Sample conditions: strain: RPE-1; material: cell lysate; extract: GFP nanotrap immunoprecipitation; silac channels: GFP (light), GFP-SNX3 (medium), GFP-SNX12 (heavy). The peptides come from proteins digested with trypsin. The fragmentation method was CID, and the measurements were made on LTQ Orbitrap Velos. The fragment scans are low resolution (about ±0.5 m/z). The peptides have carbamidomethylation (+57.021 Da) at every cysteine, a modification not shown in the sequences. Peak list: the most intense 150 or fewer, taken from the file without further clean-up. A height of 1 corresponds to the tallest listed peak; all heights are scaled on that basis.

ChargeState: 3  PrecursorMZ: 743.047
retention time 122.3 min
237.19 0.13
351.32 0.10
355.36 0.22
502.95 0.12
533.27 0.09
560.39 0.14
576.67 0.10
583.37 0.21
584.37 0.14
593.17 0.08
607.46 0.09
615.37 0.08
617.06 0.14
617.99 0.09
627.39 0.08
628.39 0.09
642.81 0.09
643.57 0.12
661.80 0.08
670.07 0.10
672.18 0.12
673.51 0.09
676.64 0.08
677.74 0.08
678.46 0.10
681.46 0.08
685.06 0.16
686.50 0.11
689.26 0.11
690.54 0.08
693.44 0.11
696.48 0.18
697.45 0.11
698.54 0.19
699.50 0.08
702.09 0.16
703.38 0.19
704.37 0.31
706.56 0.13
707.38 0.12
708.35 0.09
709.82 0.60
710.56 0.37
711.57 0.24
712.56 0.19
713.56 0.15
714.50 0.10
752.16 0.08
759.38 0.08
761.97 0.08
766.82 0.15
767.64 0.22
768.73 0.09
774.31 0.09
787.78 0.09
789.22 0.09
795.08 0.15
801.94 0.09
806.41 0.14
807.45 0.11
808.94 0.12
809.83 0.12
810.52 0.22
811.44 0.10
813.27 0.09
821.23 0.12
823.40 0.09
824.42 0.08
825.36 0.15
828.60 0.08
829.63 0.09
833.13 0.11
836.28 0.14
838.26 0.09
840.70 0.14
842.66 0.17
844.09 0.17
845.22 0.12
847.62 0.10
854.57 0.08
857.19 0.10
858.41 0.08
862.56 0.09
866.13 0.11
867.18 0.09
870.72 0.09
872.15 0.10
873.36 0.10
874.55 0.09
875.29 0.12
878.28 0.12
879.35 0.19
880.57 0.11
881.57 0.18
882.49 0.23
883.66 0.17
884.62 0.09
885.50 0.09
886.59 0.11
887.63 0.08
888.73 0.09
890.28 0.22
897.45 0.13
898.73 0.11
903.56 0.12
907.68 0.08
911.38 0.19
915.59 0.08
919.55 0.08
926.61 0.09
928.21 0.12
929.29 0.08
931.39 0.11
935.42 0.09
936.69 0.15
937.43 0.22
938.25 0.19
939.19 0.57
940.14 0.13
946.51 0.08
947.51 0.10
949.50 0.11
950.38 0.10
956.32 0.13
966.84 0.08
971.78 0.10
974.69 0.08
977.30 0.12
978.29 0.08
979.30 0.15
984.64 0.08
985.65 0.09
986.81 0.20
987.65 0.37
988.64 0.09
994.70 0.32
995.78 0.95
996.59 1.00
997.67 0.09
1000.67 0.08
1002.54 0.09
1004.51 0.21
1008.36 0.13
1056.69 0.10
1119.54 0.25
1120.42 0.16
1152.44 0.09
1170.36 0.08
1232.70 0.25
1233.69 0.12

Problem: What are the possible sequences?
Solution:
- VHNGMDDLILDGHNILDGLR[Label:13C(6)15N(4)] | 99%

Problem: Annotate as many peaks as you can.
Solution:
- 355.36: y3
- 583.37: y5
- 696.48: y6
- 810.52: y7
- 947.51: y8
- 1004.51: y9
- 1119.54: y10
- 560.39: y10++
- 1232.70: y11
- 617.06: y11++
- 673.51: y12++
- 939.19: y17++
- 237.19: b2
- 351.32: b3
- 882.49: b8
- 709.82: b13++
- 995.78: y18++ or b9
- 811.44: y7 13C
- 883.66: b8 13C
- 1120.42: y10 13C
- 1233.69: y11 13C